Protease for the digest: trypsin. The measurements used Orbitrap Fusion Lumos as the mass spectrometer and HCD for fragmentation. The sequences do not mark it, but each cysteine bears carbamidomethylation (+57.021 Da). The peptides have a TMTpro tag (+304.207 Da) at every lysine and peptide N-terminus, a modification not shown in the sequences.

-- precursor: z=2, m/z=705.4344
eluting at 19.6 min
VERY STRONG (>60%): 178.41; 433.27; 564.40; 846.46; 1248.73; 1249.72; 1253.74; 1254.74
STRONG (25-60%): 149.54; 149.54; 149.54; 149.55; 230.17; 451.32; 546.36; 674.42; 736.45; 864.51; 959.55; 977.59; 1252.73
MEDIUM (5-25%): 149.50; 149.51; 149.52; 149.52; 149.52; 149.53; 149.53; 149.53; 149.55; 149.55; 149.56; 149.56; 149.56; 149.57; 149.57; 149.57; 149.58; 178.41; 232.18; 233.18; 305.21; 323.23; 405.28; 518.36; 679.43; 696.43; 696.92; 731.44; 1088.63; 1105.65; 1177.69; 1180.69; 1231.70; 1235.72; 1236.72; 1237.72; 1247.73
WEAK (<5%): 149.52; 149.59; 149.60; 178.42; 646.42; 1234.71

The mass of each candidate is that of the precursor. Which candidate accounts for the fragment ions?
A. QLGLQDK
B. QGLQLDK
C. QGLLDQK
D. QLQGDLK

Answer: D, QLQGDLK. Ion types: b and y; matched: 6 for A, 6 for B, 4 for C and 12 for D.

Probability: 0.99
Fragment ions:
- 305.21: whole tag
- 405.28: a1+
- 433.27: b1+
- 451.32: y1+
- 518.36: a2+
- 546.36: b2+
- 564.40: y2+
- 646.42: a3+
- 674.42: b3+
- 679.43: y3+
- 696.43: precursor-H2O++
- 696.92: precursor-NH3++
- 731.44: b4+
- 736.45: y4+
- 846.46: b5+
- 864.51: y5+
- 959.55: b6+
- 977.59: y6+